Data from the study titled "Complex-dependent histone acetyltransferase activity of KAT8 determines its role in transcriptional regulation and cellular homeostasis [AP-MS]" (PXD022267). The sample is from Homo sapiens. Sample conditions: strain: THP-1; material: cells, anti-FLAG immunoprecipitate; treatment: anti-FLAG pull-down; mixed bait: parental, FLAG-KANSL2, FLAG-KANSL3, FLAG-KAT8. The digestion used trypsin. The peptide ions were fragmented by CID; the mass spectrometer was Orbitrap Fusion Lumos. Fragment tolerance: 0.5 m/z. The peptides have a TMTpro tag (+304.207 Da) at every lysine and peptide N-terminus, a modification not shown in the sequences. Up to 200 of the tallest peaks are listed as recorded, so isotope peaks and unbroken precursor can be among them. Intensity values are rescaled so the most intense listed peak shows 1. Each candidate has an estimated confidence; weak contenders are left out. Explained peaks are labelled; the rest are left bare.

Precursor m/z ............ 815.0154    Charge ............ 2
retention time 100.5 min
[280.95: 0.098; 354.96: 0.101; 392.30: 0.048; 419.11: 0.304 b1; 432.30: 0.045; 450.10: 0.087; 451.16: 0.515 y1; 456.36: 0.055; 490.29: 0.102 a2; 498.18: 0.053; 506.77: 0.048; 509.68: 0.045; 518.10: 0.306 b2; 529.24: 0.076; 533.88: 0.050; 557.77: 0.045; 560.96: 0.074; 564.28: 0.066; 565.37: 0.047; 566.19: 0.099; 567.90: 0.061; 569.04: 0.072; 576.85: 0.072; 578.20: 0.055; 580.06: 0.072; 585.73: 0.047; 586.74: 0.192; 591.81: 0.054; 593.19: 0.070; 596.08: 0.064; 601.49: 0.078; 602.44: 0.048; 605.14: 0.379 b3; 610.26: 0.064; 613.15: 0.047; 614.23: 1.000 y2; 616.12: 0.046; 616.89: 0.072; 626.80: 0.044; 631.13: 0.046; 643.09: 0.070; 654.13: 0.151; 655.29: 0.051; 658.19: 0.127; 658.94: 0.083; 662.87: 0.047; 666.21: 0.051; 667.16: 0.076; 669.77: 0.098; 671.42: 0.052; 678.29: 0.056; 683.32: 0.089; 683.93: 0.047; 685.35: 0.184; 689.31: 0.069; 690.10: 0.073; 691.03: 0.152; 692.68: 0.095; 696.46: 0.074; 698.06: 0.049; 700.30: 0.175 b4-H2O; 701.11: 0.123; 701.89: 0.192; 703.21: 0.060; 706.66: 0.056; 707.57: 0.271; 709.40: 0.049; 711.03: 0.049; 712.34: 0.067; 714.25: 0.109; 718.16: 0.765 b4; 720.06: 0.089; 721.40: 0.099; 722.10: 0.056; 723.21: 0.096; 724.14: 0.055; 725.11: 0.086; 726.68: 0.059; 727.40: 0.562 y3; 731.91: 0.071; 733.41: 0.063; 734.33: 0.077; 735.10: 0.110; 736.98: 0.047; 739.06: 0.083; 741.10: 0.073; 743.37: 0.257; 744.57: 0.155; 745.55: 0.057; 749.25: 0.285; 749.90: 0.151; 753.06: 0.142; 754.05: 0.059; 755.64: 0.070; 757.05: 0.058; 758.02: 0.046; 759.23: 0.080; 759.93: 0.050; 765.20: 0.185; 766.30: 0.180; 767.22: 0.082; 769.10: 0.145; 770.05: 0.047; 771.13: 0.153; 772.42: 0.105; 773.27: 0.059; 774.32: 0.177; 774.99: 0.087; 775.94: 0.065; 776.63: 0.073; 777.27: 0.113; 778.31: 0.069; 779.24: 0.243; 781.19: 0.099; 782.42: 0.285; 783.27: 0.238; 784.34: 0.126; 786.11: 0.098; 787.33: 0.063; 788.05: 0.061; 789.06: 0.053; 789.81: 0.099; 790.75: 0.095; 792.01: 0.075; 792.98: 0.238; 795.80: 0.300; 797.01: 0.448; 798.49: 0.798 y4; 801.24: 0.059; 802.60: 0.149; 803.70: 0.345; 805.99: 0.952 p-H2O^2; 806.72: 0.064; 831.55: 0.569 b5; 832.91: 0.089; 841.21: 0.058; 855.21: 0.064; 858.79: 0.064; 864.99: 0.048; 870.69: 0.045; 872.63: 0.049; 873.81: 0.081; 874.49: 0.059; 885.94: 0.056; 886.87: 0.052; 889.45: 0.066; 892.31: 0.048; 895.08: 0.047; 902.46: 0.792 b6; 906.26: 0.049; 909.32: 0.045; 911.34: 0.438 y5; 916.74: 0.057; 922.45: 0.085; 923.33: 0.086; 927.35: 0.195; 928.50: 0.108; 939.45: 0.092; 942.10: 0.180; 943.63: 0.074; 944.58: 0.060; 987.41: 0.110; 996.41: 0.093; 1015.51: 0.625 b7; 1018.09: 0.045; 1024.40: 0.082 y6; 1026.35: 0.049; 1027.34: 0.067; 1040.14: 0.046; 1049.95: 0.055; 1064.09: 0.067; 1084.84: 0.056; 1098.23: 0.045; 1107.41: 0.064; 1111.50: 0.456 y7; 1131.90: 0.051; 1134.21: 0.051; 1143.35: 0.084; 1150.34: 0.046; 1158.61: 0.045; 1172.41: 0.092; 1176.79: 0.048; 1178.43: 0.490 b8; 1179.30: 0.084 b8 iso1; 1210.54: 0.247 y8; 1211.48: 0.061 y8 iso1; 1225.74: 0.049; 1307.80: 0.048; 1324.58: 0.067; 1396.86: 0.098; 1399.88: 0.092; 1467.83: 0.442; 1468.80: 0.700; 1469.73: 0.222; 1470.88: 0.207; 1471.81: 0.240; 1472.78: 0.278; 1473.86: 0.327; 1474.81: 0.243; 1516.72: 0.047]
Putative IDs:
#1 NVSLLALYK (99%)
Modified residues: only the fixed ones | Chemical formula: C64[13C]14H131N13[15N]4O19 | Precursor error: +0.3 ppm | Backbone bonds with an ion: 8 of 8 | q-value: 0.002 | From protein: Small ribosomal subunit protein uS12 (RPS23, P62266) | Residues: 127-135 | Taxon: Homo sapiens | Neutral mass: 1628.016 Da | Order not fixed by the main ion series: none